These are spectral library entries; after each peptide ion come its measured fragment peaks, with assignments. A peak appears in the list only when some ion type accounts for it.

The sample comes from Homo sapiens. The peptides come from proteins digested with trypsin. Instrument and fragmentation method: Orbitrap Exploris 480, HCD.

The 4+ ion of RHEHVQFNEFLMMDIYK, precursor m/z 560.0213
120.0808 = 100% Imm-F
129.1022 = 34% y1-H2O
130.0864 = 7% y1-NH3
136.0757 = 28% Imm-Y
147.1129 = 16% y1
247.0758 = 5% int(MD)
310.1760 = 16% y2
378.1159 = 12% int(MMD)
391.1593 = 5% int(FNE)
394.2015 = 22% b6++
423.2631 = 5% y3
467.7344 = 9% b7++
524.7563 = 31% b8++
580.7640 = 6% b9-NH3++
589.2773 = 57% b9++
631.3436 = 7% a5
659.3360 = 15% b5
662.8120 = 10% b10++
669.3289 = 18% y5
787.3901 = 10% b6
800.3676 = 24% y6
913.4572 = 9% y7
Probability: 0.99